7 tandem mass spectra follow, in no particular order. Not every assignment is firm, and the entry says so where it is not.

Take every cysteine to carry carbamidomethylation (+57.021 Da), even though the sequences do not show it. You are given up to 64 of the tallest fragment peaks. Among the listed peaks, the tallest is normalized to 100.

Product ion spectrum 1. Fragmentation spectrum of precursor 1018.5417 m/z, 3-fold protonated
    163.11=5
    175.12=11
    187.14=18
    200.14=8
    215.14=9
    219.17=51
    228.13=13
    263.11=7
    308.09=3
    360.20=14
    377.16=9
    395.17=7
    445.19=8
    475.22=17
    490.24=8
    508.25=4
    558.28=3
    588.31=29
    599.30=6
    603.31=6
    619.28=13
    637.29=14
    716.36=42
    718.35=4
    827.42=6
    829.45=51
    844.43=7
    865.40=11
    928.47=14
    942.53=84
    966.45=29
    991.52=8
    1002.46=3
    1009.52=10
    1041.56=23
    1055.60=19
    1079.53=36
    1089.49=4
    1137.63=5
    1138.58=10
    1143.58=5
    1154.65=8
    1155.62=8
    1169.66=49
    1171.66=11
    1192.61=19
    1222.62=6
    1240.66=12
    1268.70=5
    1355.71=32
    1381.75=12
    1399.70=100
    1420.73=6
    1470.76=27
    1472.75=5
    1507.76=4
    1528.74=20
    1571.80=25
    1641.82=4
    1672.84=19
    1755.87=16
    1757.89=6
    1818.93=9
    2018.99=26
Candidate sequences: unassigned

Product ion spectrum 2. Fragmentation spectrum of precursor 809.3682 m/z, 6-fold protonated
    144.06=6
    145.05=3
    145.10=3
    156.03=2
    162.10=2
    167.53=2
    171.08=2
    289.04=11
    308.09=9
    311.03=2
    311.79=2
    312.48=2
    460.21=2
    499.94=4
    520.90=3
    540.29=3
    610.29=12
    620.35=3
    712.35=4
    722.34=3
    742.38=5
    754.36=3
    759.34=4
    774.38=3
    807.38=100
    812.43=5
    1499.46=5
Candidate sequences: none found

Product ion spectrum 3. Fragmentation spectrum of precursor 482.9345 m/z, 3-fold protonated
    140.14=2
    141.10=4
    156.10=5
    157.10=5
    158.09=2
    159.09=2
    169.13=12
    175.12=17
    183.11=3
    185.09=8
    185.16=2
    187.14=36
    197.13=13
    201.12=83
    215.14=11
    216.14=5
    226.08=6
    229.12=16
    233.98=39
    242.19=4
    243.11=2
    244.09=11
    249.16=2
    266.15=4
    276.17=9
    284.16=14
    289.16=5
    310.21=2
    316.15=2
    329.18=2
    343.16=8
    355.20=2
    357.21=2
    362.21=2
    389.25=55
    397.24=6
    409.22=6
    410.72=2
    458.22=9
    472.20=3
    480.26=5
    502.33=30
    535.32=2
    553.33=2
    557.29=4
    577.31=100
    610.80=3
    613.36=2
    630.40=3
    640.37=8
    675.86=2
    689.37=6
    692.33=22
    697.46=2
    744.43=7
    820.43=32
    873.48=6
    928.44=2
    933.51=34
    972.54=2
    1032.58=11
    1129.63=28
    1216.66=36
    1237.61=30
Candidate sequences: none found

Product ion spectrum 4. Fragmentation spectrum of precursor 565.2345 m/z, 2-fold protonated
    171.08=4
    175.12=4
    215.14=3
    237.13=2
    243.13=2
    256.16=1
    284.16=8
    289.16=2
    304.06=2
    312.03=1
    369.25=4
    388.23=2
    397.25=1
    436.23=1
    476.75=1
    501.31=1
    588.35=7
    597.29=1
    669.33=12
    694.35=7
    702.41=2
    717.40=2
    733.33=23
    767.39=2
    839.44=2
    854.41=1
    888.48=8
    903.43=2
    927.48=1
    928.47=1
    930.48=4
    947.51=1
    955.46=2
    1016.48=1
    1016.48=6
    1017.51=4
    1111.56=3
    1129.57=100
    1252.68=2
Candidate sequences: no confident match

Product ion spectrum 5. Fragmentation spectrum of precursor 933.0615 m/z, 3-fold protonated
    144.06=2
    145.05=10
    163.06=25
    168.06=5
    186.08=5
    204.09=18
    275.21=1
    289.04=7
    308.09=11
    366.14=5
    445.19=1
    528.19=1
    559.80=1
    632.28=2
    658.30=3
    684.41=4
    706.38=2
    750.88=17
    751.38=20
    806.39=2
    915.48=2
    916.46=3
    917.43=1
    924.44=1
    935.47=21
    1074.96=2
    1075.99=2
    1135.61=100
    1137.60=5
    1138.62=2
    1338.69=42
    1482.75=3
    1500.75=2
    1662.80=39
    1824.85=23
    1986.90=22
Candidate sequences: unknown

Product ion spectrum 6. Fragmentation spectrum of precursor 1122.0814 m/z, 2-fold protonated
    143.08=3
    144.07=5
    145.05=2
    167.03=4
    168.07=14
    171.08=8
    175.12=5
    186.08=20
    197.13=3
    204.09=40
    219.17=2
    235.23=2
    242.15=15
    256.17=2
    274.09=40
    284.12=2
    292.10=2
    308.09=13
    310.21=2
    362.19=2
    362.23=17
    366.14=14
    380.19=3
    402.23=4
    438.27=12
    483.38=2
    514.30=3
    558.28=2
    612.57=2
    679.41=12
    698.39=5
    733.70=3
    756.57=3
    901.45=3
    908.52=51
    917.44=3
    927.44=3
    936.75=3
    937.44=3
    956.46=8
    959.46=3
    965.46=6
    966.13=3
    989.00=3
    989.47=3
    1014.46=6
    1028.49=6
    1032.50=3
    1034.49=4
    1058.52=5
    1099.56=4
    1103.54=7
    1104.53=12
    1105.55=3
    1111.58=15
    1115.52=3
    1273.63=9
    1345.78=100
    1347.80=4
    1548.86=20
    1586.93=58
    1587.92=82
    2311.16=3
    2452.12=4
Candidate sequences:
1. IPVQLQRSM[Oxidation]AAEAEATREAR (confidence 90%)
Fragment assignments: [(175.12, "y1"), (310.21, "b3"), (438.27, "b4"), (679.41, "b6"), (1032.50, "y9"), (1103.54, "y10")]

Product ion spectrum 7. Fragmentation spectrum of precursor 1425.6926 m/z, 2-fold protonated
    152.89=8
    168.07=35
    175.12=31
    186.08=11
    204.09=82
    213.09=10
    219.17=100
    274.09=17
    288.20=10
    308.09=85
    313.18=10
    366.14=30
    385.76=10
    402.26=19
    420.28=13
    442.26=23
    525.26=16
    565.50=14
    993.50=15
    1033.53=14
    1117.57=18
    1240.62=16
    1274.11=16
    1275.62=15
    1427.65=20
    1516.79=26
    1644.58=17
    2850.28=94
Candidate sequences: no confident match

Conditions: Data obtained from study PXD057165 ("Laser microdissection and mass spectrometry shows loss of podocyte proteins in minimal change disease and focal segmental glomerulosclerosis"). Species of origin: Homo sapiens. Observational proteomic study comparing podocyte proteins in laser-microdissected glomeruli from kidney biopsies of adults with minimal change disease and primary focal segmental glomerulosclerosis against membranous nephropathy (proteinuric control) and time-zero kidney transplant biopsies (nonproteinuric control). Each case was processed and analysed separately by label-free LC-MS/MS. FFPE kidney sections on PEN slides, deparaffinized; glomeruli laser-microdissected; proteins extracted by heating at 98°C in Tris/zwittergent, reduced with TCEP, alkylated with iodoacetamide, digested with trypsin/LysC; label-free LC-MS/MS on Q Exactive. Cleaved with trypsin. MS/MS acquired on Q Exactive.